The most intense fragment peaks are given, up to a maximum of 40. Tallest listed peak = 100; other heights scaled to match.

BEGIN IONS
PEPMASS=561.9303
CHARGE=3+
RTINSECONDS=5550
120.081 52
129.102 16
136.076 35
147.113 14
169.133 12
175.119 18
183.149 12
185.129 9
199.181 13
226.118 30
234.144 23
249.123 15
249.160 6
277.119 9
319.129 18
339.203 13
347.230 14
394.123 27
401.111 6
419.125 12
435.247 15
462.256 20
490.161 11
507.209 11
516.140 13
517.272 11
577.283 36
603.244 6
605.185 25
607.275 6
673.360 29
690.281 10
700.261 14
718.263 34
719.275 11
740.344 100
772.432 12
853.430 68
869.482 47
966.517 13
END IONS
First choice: DN[+0.9840]GMDALIIYDDLSK
Conf.: 95%
Close rivals: none in contention
Modifications: deamidation on N2 | Calculated mass: 1682.7709 Da | Mass error: -1.1 ppm | Intensity explained: 59% | Bond coverage: 10 of 14 | Residues the ladder does not order: D1-M4, D5-A6
Fragment ions: y6 = 740.344, y7 = 853.430, y5 = 577.283, Imm-Y = 136.076, b7 = 718.263, int(YDD) = 394.123, b6 = 605.185, y2 = 234.144, y4 = 462.256, y1-H2O = 129.102, y1 = 147.113, y3 = 347.230, b7-H2O = 700.261, y8 = 966.517, b5-H2O = 516.140, b4 = 419.125, int(IYDD) = 507.209, a7 = 690.281, int(AL) = 185.129, b4-H2O = 401.111

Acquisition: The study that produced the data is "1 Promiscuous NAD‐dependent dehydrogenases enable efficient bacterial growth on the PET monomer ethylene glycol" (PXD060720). The sample was taken from Paracoccus denitrificans SD1. Cell pellets lysed in detergent with heat and sonication, reduced (TCEP), alkylated (iodoacetamide), SP3 cleanup and tryptic digest, C18 desalting; nanoLC C18 reversed-phase, Orbitrap, data-independent acquisition. Sample details: material: cells. The digestion used trypsin. Instrument and fragmentation method: Orbitrap Exploris 480, HCD.